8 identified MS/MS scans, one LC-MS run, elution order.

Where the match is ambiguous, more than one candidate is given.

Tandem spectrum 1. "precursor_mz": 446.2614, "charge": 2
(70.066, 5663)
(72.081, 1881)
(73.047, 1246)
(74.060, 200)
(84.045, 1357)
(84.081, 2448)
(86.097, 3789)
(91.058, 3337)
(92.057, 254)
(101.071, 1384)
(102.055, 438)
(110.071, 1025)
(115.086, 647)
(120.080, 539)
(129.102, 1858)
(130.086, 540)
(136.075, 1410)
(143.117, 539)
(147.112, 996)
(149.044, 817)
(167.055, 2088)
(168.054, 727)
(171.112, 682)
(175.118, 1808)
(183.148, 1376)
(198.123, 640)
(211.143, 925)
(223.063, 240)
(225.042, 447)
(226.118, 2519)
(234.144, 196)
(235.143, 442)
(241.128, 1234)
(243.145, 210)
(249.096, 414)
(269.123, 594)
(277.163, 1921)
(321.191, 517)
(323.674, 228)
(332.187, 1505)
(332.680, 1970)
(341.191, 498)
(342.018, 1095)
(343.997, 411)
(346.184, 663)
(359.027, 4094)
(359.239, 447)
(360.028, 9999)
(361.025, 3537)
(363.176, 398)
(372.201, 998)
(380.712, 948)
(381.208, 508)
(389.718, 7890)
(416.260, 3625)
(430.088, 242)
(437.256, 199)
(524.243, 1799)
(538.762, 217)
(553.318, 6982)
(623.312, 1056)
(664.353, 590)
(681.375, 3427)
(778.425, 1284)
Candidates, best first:
#1 LPQHGLAR, probability 99%
Formula: C39H66N14O10
Mass error: -0.4 ppm
Cleavages seen: 6 of 7
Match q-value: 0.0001
Matched peaks: immonium P 70.066; immonium Q-NH3 84.045; immonium L/I 86.097; immonium Q 101.071; immonium H 110.071; int(GL-CO) 143.117; int(GL) 171.112; y1 175.118; a2 183.148; int(PQ-CO) 198.123; b2 211.143; int(PQ) 226.118; y5 2+ 277.163; b3-H2O 321.191; y6-NH3 2+ 332.680; y6 2+ 341.191; y3 359.239; int(PQH) 363.176; y7-NH3 2+ 381.208; y7 2+ 389.718; y4 416.260; parent-H2O 2+ 437.256; y5 553.318; y6-NH3 664.353; y6 681.375; y7 778.425

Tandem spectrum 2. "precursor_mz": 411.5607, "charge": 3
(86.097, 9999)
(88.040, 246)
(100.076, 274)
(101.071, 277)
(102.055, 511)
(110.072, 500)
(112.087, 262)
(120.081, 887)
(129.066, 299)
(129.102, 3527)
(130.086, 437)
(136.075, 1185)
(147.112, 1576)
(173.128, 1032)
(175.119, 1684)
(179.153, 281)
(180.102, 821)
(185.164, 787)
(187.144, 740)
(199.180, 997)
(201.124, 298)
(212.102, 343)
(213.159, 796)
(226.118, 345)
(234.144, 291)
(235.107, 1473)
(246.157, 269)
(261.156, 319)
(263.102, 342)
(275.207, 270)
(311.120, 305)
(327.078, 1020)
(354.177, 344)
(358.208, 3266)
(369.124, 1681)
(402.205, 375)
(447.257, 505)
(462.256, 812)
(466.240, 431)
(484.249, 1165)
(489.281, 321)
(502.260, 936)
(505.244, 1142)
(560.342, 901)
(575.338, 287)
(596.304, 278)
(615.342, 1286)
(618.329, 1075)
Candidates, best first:
#1 KGQSTLLM(+15.99)PNK, probability 99%
Formula: C52H93N15O17S
Mass error: +0.7 ppm
Cleavages seen: 6 of 10
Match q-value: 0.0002
Matched peaks: immonium L/I 86.097; immonium Q 101.071; y1-H2O 129.102; y1-NH3 130.086; y1 147.112; int(PN) 212.102; y2 261.156; y3 358.208; b5-H2O 484.249; b5 502.260; y4 505.244; b6 615.342; y5 618.329

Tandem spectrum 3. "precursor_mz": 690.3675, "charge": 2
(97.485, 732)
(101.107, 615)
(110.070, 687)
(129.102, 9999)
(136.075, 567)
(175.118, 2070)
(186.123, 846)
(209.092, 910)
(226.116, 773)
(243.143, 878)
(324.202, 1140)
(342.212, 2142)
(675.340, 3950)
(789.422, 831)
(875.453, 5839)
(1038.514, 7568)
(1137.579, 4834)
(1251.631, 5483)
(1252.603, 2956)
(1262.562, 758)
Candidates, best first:
#1 KNVYSLSNEGLR, probability 99%
Formula: C59H98N18O20
Mass error: -0.0 ppm
Cleavages seen: 6 of 11
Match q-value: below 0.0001
Matched peaks: a1 101.107; immonium Y 136.075; y1 175.118; b2-NH3 226.116; b2 243.143; b3-H2O 324.202; b3 342.212; y6 675.340; y8 875.453; y9 1038.514; y10 1137.579; y11 1251.631

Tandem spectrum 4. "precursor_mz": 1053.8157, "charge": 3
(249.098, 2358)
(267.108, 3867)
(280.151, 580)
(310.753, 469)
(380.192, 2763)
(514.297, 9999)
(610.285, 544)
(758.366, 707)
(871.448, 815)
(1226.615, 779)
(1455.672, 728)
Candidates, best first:
#1 EHLTEGGNM(+15.99)AFHNHLNDFAHIEDPLER, probability 90%
Formula: C136H199N41O45S
Mass error: -0.4 ppm
Cleavages seen: 8 of 26
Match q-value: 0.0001
Matched peaks: b2-H2O 249.098; b2 267.108; b3 380.192; y4 514.297; b5 610.285; y6 758.366; y7 871.448; y10 1226.615; y12 1455.672

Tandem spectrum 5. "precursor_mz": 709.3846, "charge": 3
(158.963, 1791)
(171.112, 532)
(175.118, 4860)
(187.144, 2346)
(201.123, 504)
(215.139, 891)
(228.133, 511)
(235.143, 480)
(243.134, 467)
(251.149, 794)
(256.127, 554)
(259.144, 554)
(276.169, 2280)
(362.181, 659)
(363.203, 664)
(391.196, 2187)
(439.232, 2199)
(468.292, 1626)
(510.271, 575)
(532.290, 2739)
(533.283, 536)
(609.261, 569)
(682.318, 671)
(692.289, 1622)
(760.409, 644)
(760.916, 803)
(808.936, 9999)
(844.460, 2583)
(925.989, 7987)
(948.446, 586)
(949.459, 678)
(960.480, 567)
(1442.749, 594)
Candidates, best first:
#1 FKYAPGTIVLYAERVQDR, probability 90%
Formula: C98H152N26O27
Mass error: -0.0 ppm
Cleavages seen: 5 of 17
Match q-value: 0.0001
Matched peaks: y1 175.118; int(TI-CO) 187.144; int(TI) 215.139; int(VQ) 228.133; int(PGT) 256.127; b2 276.169; int(KYA) 363.203; b3 439.232; b4 510.271; y13 2+ 760.409; y13 2+ 13C 760.916; y14 2+ 808.936; y15 2+ 844.460; y16 2+ 925.989

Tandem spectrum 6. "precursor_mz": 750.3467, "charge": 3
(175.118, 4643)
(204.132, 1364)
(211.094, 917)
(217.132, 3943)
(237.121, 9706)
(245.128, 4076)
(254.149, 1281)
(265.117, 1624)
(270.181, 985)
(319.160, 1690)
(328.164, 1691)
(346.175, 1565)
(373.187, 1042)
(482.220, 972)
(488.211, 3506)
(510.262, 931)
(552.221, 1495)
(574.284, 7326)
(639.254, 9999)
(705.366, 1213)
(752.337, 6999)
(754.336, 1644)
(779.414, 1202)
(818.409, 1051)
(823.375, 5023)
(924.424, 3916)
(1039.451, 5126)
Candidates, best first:
#1 TYPFTLDPFQDTAISC(+45.99)IDR, probability 90%
Formula: C100H149N23O32S2
Mass error: +0.1 ppm
Cleavages seen: 8 of 18
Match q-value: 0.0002
Matched peaks: y1 175.118; int(PF-CO) 217.132; a2 237.121; int(PF) 245.128; b2 265.117; int(PFT-H2O) 328.164; int(PFT) 346.175; int(PFQ) 373.187; int(DPFQ) 488.211; y4 552.221; int(PFTLD) 574.284; y5 639.254; y6 752.337; y7 823.375; y8 924.424; y9 1039.451

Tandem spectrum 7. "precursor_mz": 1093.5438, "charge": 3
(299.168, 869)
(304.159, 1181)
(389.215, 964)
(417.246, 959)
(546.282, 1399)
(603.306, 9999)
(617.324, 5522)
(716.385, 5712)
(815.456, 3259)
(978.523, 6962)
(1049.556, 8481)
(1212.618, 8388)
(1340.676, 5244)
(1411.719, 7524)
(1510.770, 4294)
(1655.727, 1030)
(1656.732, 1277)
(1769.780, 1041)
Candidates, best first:
#1 LSPYGVFNSMSGGAETGIVAQYAYVLGELER, probability 90%
Formula: C147H224N36O47S
Mass error: +4.0 ppm
Cleavages seen: 14 of 30
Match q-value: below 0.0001
Matched peaks: int(VAQ) 299.168; y2 304.159; y3 417.246; y4 546.282; y5 603.306; b6 617.324; y6 716.385; y7 815.456; y8 978.523; y9 1049.556; y10 1212.618; y11 1340.676; y12 1411.719; y13 1510.770; b17 1655.727; b17 13C 1656.732

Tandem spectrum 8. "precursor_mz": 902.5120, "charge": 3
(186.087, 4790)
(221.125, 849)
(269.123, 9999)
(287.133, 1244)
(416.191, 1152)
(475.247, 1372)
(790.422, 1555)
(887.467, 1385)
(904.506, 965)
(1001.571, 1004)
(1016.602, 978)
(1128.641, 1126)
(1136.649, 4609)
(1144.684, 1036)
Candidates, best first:
#1 NATFPGVQMKFVLQKLLTTIADAAK, probability 90%
Formula: C124H205N31O34S
Mass error: +5.8 ppm
Cleavages seen: 6 of 24
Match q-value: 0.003
Matched peaks: b2 186.087; b3-H2O 269.123; b3 287.133; b4-H2O 416.191; y5 475.247; y8 790.422; y18-NH3 2+ 1001.571; y21 2+ 1136.649; y11 1144.684

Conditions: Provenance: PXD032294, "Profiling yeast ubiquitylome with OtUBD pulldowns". The sample under study is from Saccharomyces cerevisiae. Sample details: material: whole cell lysate, affinity pulldown eluate; medium: YPD; time: mid-exponential phase. The proteins were cleaved with trypsin. What were the spectra measured on? Q Exactive.